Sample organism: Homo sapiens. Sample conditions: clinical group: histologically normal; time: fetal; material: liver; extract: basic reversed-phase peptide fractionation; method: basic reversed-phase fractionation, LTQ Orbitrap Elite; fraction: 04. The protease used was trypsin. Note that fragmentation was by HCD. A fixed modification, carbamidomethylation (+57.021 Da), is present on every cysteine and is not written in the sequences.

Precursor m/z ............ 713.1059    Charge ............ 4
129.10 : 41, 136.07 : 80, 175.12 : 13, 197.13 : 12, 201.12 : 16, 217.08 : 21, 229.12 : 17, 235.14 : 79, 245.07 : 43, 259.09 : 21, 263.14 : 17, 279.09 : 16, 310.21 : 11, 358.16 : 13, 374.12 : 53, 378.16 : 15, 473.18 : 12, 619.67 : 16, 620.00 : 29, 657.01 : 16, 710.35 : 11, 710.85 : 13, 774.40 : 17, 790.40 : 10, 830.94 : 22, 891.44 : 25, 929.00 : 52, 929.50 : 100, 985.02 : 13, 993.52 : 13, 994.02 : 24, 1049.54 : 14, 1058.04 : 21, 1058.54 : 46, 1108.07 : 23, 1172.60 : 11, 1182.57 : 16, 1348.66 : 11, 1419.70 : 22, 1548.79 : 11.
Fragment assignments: y(1)+ +R 175.12; y(6)+ 790.40; y(7)+ +T 891.44; y(11)+ 1348.66; y(12)+ +A 1419.70; y(12)++ 710.35; y(13)++ +K 774.40; y(14)++ +L 830.94; y(16)++ +PV 929.00; y(16)+++ 619.67; y(17)++ +E 993.52; y(18)++ +E 1058.04; b(2)+ +VY 263.14; b(3)+ +D 378.16; a(2)+ 235.14; internal PV 197.13; internal EV-CO 201.12; internal DE-CO 217.08; internal EV 229.12; internal DE 245.07; internal EE 259.09; internal YD 279.09; internal PVL 310.21; internal EEV 358.16; internal DEE 374.12; internal DEEV 473.18; immonium Y 136.07; y(16)+++ isotope 620.00; y(12)++ isotope 710.85; y(16)++ isotope 929.50; y(17)++ isotope 994.02; y(18)++ isotope 1058.54
Candidate sequences:
* VYDEEVEEPVLKAEAEKTEQEKTR, 99%
PTMs: none | Formula: C122H197N31O47 | Mass error: -1.2 ppm | Matched intensity: 86% | Backbone bonds with an ion: 12 of 23